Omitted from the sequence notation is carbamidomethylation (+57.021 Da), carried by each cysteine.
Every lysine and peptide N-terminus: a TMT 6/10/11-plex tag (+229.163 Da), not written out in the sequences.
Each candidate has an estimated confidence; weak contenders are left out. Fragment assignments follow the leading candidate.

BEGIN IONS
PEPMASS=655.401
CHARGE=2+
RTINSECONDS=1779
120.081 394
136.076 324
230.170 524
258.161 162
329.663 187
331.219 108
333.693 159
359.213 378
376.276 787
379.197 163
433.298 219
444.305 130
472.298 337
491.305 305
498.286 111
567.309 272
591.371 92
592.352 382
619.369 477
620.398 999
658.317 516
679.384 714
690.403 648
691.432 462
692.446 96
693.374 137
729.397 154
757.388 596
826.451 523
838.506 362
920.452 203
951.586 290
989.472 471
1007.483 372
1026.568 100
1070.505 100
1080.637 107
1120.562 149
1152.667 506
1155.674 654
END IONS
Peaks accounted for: {"376.28": "y1 +K", "620.40": "y3 +PF", "691.43": "y4 +A", "838.51": "y5 +F", "951.59": "y6 +I", "359.21": "b1 +E", "472.30": "b2 +I", "619.37": "b3 +F", "690.40": "b4 +A", "331.22": "a1", "444.31": "a2", "591.37": "a3", "120.08": "immonium F", "230.17": "tag ion"}
Candidate sequences: {"EIFAPFK": 0.98}
Modifications: only the fixed ones; Molecular formula: C59[13C]8H102N10[15N]2O14; Calculated mass: 1308.7848 Da; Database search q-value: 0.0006; Observed mass: 1308.787 Da

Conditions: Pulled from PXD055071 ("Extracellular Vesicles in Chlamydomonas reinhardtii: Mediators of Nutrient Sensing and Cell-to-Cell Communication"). Taxonomy: Chlamydomonas reinhardtii. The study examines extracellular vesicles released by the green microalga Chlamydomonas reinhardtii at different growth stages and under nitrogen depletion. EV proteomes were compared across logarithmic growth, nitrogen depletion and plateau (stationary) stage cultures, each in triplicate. The sample: material: extracellular vesicles from culture medium. Cleavage enzyme: trypsin. For these measurements the instrument was Orbitrap Fusion and fragmentation was done by HCD.